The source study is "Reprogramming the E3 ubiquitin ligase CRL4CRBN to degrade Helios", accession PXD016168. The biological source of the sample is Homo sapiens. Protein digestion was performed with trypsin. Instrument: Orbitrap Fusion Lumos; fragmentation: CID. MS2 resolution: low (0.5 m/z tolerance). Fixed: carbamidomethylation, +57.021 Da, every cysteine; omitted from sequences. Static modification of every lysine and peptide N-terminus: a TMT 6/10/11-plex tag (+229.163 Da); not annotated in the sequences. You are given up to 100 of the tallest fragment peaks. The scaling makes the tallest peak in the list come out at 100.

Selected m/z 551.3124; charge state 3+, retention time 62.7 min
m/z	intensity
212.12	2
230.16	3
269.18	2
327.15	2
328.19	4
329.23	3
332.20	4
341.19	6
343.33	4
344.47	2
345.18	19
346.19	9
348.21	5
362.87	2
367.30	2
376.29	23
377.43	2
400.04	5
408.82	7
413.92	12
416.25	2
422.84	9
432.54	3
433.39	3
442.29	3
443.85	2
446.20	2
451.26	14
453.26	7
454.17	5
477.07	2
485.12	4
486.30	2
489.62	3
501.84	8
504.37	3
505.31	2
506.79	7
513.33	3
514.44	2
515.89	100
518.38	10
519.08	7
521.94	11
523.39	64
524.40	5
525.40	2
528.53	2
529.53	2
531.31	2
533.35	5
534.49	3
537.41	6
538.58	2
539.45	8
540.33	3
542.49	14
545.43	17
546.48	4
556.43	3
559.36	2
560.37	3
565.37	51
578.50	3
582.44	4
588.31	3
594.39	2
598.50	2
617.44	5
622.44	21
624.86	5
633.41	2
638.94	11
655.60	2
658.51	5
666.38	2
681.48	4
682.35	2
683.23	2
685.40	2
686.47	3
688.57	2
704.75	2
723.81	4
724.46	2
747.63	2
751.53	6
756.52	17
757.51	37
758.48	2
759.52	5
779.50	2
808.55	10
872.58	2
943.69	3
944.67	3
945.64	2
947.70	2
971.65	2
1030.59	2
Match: LGHGSYGEVFK
Confidence: near certain
PTMs: only the fixed ones
Molecular formula: C71[13C]8H120N16[15N]2O20
Share of listed intensity explained: 52%
Backbone bonds with an ion: 8 of 10
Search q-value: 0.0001
Neutral mass: 1650.915 Da
Annotated peaks:
376.29 y1
523.39 y2
622.44 y3
751.53 y4
808.55 y5
971.65 y6
343.33 b1
537.41 b3
681.48 b5
341.19 b5++
422.84 b6++
451.26 b7++
1030.59 b8
515.89 b8++
565.37 b9++
638.94 b10++
413.92 b6-H2O++
545.43 precursor-H2O+++
377.43 y1 13C
524.40 y2 13C
538.58 b3 13C
682.35 b5 13C